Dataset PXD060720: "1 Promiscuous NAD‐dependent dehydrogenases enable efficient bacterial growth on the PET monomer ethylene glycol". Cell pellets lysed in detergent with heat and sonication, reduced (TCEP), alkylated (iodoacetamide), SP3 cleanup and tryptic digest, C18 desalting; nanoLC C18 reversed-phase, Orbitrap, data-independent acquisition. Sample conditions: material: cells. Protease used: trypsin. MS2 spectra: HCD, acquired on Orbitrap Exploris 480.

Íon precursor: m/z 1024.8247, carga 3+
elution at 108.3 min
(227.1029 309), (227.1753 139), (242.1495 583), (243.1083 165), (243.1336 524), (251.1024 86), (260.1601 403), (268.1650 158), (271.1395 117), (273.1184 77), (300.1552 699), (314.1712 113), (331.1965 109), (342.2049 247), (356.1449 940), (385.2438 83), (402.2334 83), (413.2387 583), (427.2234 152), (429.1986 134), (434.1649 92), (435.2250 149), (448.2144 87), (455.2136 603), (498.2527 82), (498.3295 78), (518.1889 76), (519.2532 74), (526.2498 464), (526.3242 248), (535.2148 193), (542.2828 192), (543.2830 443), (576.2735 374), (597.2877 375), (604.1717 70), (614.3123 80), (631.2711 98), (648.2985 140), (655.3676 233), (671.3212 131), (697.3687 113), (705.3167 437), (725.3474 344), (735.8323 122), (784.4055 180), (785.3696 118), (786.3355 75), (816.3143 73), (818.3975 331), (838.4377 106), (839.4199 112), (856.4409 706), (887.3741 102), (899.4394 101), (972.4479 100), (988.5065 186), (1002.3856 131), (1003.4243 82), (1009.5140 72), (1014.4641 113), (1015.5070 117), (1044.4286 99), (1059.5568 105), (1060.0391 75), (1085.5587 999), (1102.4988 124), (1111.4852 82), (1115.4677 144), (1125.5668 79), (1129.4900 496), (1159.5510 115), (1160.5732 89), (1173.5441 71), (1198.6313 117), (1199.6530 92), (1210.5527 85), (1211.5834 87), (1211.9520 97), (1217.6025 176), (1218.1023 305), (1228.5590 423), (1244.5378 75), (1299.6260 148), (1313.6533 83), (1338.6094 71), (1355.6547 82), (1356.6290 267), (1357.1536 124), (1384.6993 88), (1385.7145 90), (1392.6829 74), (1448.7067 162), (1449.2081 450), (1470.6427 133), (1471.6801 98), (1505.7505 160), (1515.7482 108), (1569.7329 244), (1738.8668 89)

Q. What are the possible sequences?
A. LIDALEEDDDVQNVTGNFDIPEEVAAQL
Estimated probability: 99%

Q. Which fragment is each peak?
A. 356.14: internal-PEE, 856.44: y8, 300.16: internal-IDA, 455.21: internal-DIPE, 413.24: b4, 242.15: y2-H2O, 243.13: y2-NH3, 1129.49: b10, 526.25: internal-PEEVA, 1228.56: b11, 260.16: y2, 597.29: internal-PEEVAA, 1356.63: b12, 526.32: b5, 342.20: b3, 1569.73: b14, 655.37: b6, 784.41: b7, 227.18: b2, 429.20: internal-DALE, 1470.64: b13, 271.14: internal-AAQ, 1014.46: b9, 314.17: y3-NH3, 839.42: y8-NH3, 331.20: y3, 838.44: y8-H2O, 899.44: b8, 434.16: internal-GNFD, 1210.55: b11-H2O, 385.24: a4, 402.23: y4, 1111.49: b10-H2O, 498.33: a5, 273.12: internal-TGN, 1338.61: b12-H2O

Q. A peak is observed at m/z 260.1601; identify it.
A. The signal at m/z 260.1601 is annotated y2: the last 2 residues (QL), charge 1+.